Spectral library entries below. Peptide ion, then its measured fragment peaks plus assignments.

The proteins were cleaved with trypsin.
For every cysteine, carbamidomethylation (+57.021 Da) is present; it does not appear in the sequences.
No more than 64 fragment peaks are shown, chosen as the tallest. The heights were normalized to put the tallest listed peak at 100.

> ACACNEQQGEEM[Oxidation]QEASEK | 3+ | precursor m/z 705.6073
146.163	11	?
154.122	11	?
187.072	19	int. GE
209.104	17	y4-NH3++
211.224	13	?
212.103	55	?
215.050	18	?
232.075	92	b2
240.098	27	?
241.079	15	?
267.108	17	?
275.124	16	?
276.154	15	y2
303.113	34	b3
320.141	15	?
351.131	16	?
363.188	83	y3
372.862	16	?
378.146	18	?
434.226	70	y4
463.146	27	b4
509.321	21	?
532.172	20	?
545.248	28	?
563.268	61	y5
577.193	18	b5
658.492	18	?
674.306	59	y6-NH3
691.326	65	y6
733.893	19	?
838.367	22	y7
839.350	18	?
903.405	34	y8-CH4SO
911.729	24	?
967.405	100	y8
1089.461	33	?
1153.466	100	y10
1243.483	22	?
Confidence in the match: 99%